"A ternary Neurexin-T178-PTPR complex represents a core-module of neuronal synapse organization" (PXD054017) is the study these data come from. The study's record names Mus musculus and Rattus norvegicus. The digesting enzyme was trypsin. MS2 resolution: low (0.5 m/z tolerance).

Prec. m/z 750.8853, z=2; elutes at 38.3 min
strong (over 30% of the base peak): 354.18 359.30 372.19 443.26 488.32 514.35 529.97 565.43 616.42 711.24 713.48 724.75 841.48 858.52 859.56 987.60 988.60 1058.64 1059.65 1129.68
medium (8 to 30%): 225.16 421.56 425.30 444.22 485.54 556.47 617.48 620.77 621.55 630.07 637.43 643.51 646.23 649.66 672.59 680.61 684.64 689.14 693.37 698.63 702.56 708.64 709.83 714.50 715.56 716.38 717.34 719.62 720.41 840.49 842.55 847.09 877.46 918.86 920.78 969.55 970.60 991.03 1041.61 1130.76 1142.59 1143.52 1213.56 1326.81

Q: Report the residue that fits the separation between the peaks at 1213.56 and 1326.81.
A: They sit 113.25 apart, and that matches leucine or isoleucine (L/I) (residue mass 113.08).

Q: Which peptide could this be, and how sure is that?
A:
#1 [Formyl]-LTEAAEQNKEAIR (prob. 0.90)

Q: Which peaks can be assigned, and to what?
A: 225.16 -> b2-18 | 354.18 -> b3-18 | 359.30 -> y3 | 372.19 -> b3 | 425.30 -> b4-18 | 443.26 -> b4 | 444.22 -> b4 iso1 | 488.32 -> y4 | 514.35 -> b5 | 529.97 -> y9^2 | 565.43 -> y10^2 | 616.42 -> y5 | 617.48 -> y5 iso1 | 630.07 -> y11^2 | 680.61 -> y12^2 | 713.48 -> y6-17 | 714.50 -> y6-17 iso1 | 840.49 -> y7-18 | 858.52 -> y7 | 859.56 -> y7 iso1 | 969.55 -> y8-18 | 987.60 -> y8 | 988.60 -> y8 iso1 | 1041.61 -> y9-17 | 1058.64 -> y9 | 1059.65 -> y9 iso1 | 1129.68 -> y10 | 1130.76 -> y10 iso1 | 1142.59 -> b10 | 1143.52 -> b10 iso1 | 1213.56 -> b11 | 1326.81 -> b12